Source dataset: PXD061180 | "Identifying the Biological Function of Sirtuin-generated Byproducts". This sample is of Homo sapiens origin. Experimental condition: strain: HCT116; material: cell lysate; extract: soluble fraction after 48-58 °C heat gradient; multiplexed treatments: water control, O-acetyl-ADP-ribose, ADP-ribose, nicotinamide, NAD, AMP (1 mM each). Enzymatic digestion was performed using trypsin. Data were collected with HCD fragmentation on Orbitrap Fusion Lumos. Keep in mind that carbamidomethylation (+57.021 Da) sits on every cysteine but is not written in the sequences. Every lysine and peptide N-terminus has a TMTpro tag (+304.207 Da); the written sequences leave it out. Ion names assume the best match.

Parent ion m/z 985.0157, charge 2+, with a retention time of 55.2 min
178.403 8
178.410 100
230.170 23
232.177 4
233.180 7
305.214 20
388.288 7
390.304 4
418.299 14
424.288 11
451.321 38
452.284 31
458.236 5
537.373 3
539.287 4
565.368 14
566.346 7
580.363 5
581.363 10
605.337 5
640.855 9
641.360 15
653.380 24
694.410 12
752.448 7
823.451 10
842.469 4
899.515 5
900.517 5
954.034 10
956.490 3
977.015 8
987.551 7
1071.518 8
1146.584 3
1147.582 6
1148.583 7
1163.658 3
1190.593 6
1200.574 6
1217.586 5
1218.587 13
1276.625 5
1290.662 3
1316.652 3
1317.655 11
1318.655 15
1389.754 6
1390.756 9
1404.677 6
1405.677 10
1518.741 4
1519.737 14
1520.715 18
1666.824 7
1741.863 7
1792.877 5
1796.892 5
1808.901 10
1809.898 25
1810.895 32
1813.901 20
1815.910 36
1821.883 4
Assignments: 451.32 y1 +K, 566.35 y2 +D, 653.38 y3 +S, 752.45 y4 +V, 899.52 y5 +F, 1146.58 y7 +CS, 1404.68 y9 +EE, 452.28 b1 +F, 565.37 b2 +I, 694.41 b3 +E, 823.45 b4 +E, 1217.59 b7 +CSF, 1316.65 b8 +V, 424.29 a1, 537.37 a2, 305.21 whole tag, 900.52 y5 M+1
Interpretation: FIEECSFVSDK (confidence 0.99)
Mods: only the fixed ones
Elemental formula: C76[13C]14H139N15[15N]4O27S
Precursor mass error: +0.5 ppm
Share of listed intensity explained: 27%
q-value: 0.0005
Observed mass: 1968.017 Da
Residues the ladder does not order: C5-S6